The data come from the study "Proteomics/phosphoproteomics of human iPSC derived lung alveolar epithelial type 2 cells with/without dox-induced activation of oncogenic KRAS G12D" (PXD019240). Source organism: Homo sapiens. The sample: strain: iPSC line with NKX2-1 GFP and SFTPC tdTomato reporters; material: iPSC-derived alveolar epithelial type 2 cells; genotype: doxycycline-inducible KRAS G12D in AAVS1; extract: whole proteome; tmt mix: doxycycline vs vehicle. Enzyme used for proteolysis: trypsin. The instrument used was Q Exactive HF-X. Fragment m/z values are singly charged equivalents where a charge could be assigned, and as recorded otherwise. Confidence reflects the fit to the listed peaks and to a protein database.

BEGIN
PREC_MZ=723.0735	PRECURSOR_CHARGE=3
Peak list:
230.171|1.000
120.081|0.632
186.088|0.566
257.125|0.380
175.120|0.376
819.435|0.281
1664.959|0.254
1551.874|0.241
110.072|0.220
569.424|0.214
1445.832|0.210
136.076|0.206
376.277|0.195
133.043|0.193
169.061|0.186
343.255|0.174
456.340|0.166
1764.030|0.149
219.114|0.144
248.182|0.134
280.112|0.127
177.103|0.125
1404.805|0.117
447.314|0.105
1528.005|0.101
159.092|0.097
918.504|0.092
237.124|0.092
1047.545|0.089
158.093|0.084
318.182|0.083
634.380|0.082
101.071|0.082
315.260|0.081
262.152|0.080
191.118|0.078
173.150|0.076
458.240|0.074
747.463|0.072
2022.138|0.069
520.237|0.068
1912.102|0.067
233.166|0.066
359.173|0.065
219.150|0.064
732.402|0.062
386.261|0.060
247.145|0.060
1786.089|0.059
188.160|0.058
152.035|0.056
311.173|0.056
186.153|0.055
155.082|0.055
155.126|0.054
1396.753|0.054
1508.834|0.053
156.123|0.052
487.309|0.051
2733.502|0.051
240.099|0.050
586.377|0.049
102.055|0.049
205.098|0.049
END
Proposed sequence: GQAFVIFK[TMT6plex]EVSSATNALR
Confidence in the match: confident
Mods: a TMT 6/10/11-plex tag on K8; Elemental formula: C95[13C]4H160N25[15N]O28; Monoisotopic mass: 2166.2000 Da; Mass error: -0.6 ppm; Matched intensity: 55%; Bond coverage: 11 of 17; Protein's organism: Homo sapiens
Fragment ions:
mz,ion
101.071,imm. Q
102.055,imm. E
120.081,imm. F
158.093,a2
169.061,b2-NH3
175.120,y1
186.088,b2
230.171,cleaved tag
240.099,b3-NH3
257.125,b3
318.182,int(AFV)
586.377,int(K[TMT6plex]EV)
634.380,int(FK[TMT6plex]E)
732.402,y7
747.463,int(IFK[TMT6plex]E)
819.435,y8
918.504,y9
1047.545,y10
1404.805,y11
1551.874,y12
1664.959,y13
1764.030,y14